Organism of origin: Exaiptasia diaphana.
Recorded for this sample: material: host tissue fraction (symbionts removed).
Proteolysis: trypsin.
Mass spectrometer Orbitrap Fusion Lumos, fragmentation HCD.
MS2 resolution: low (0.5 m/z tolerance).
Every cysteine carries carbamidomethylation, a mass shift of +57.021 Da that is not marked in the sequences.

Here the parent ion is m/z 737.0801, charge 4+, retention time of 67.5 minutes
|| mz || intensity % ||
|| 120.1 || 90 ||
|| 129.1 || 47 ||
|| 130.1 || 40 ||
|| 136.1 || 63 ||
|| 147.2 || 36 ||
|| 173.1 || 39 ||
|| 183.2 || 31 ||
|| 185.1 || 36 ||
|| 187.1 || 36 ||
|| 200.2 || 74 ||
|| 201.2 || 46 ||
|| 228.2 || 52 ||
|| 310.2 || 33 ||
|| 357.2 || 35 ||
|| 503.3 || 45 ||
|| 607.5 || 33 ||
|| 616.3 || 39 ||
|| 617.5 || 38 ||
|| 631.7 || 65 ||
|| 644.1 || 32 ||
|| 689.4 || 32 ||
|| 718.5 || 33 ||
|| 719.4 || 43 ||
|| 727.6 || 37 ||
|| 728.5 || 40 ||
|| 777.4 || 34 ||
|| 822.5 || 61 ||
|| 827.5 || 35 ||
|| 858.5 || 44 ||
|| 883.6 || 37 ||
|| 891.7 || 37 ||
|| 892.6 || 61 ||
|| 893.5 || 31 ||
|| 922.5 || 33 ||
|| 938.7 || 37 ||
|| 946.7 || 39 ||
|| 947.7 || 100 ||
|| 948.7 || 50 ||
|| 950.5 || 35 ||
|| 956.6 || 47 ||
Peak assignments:
147.2	y1 +K
777.4	y7
892.6	y8 +D
827.5	y14^2+
891.7	y15^2+ +E
228.2	b2 +NL
357.2	b3 +E
922.5	b8
129.1	y1-H2O
200.2	a2
120.1	F immonium
136.1	Y immonium
893.5	y8 isotope
Proposed peptides: {"NLEADYDTLQENFEELEDGKADMQK": "high, 90%"}
Bond coverage: 8 of 24 | Precursor neutral mass: 2944.291 Da